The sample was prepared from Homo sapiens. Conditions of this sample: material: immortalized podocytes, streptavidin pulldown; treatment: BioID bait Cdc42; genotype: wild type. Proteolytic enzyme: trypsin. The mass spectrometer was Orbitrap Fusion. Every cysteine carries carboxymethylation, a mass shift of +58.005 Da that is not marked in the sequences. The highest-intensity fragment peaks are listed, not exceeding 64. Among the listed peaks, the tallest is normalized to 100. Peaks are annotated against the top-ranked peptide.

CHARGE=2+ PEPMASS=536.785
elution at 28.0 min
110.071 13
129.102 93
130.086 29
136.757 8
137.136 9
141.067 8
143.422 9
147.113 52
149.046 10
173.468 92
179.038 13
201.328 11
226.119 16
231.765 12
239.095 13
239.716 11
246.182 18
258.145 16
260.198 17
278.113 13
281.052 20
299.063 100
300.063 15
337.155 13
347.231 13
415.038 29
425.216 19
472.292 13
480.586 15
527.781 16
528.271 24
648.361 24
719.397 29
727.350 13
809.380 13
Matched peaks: 129.102 (y1-H2O); 147.113 (y1); 130.086 (y1-NH3); 719.397 (y7); 648.361 (y6); 528.271 (prec-NH3^2+); 425.216 (b4); 246.182 (y2); 527.781 (prec-H2O^2+); 809.380 (b8-H2O); 337.155 (b3-NH3); 347.231 (y3)
Peptide candidates: {"[-17.0265]-QNKAEATTVK": "99%"}
Modifications: cyclisation to pyroglutamate on the N-terminus | Explained intensity: 42% | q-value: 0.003 | Protein match: HMG domain-containing protein 4 (HMGXB4, Q9UGU5) | Organism: Homo sapiens | Observed mass: 1071.555 Da | Residues whose order the peaks leave open: Q1-K3, E5-T7